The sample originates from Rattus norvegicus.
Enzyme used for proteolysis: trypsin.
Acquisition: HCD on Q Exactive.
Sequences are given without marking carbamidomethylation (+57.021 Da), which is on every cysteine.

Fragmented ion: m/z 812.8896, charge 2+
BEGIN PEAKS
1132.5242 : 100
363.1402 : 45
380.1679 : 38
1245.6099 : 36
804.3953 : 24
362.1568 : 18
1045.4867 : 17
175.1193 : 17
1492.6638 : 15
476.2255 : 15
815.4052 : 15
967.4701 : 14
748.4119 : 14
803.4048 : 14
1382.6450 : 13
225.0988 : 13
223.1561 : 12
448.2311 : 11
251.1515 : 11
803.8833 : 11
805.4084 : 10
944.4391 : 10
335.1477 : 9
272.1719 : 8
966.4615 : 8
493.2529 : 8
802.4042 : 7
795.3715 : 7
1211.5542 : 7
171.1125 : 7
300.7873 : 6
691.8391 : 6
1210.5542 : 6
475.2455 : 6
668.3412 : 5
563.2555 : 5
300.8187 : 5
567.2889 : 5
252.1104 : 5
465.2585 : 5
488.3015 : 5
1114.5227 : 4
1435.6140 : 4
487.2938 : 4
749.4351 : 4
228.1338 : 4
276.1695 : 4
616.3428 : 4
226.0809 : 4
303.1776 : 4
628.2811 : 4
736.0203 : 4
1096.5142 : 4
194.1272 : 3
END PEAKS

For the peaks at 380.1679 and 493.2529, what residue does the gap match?
Between the peaks lies a gap of 113.0850, matching leucine or isoleucine (L/I), for which the residue mass is 113.0841.

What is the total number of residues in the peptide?
13 residues long.

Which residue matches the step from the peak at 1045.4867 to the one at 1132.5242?
The residue mass of serine (S) is 87.0320, which matches the gap of 87.0375.

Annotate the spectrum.
175.1193 -> y1, 223.1561 -> int. HI-28, 225.0988 -> b2-18, 226.0809 -> b2-17, 251.1515 -> int. HI, 252.1104 -> int. NH, 276.1695 -> y2, 362.1568 -> b3-18, 363.1402 -> b3-17, 380.1679 -> b3, 465.2585 -> a4, 475.2455 -> b4-18, 476.2255 -> b4-17, 493.2529 -> b4, 563.2555 -> b5-17, 567.2889 -> y4, 668.3412 -> y5, 691.8391 -> y11^2, 803.8833 -> parent-18^2, 815.4052 -> y6, 944.4391 -> y7, 1045.4867 -> y8, 1114.5227 -> y9-18, 1132.5242 -> y9, 1245.6099 -> y10

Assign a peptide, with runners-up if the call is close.
1. QNHISTEFTYQTR (99%)

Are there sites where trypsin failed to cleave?
Zero.

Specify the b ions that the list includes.
b3 and b4.

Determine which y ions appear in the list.
y1, y2, y4, y5, y6, y7, y8, y9, y10 and y11.